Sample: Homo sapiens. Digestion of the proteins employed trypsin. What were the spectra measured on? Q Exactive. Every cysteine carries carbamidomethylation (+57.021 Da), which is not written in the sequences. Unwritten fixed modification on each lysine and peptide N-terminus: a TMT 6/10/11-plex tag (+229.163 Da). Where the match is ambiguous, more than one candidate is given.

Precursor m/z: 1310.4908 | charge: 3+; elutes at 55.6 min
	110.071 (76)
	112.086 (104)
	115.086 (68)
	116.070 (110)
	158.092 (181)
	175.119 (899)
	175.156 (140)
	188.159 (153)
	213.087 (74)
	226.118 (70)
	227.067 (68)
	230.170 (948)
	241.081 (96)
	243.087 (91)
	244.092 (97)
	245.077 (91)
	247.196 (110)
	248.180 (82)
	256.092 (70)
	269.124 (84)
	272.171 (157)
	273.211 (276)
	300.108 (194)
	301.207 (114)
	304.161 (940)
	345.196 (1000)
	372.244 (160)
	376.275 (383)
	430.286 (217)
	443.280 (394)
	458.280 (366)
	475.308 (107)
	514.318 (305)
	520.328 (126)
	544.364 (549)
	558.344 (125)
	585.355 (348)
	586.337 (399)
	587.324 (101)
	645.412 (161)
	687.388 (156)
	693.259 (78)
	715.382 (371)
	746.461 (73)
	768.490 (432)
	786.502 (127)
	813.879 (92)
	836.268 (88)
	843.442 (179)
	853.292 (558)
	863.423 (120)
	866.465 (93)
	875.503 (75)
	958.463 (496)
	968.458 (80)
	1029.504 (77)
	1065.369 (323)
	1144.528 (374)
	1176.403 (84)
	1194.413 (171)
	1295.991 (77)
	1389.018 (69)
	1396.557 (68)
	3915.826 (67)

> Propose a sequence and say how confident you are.
- DLQEQDADAGS[Phospho]ERGLS[Phospho]GEEEDDEPDCCNDER: 99%

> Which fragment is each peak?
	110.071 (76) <unassigned>
	112.086 (104) <imm R-NH3>
	115.086 (68) <unassigned>
	116.070 (110) <unassigned>
	158.092 (181) <y1-NH3>
	175.119 (899) <y1>
	175.156 (140) <unassigned>
	188.159 (153) <unassigned>
	213.087 (74) <int PD>
	226.118 (70) <unassigned>
	227.067 (68) <int ED-H2O>
	230.170 (948) <whole tag>
	241.081 (96) <unassigned>
	243.087 (91) <unassigned>
	244.092 (97) <int QD>
	245.077 (91) <int ED>
	247.196 (110) <unassigned>
	248.180 (82) <unassigned>
	256.092 (70) <unassigned>
	269.124 (84) <unassigned>
	272.171 (157) <unassigned>
	273.211 (276) <unassigned>
	300.108 (194) <unassigned>
	301.207 (114) <unassigned>
	304.161 (940) <y2>
	345.196 (1000) <b1>
	372.244 (160) <unassigned>
	376.275 (383) <unassigned>
	430.286 (217) <a2>
	443.280 (394) <unassigned>
	458.280 (366) <b2>
	475.308 (107) <unassigned>
	514.318 (305) <unassigned>
	520.328 (126) <unassigned>
	544.364 (549) <unassigned>
	558.344 (125) <a3>
	585.355 (348) <unassigned>
	586.337 (399) <b3>
	587.324 (101) <unassigned>
	645.412 (161) <unassigned>
	687.388 (156) <a4>
	693.259 (78) <y5>
	715.382 (371) <b4>
	746.461 (73) <unassigned>
	768.490 (432) <unassigned>
	786.502 (127) <unassigned>
	813.879 (92) <b13-H3PO4^2>
	836.268 (88) <y6-NH3>
	843.442 (179) <b5>
	853.292 (558) <y6>
	863.423 (120) <unassigned>
	866.465 (93) <unassigned>
	875.503 (75) <unassigned>
	958.463 (496) <b6>
	968.458 (80) <unassigned>
	1029.504 (77) <b7>
	1065.369 (323) <y8>
	1144.528 (374) <b8>
	1176.403 (84) <y9-H2O>
	1194.413 (171) <y9>
	1295.991 (77) <unassigned>
	1389.018 (69) <unassigned>
	1396.557 (68) <unassigned>
	3915.826 (67) <unassigned>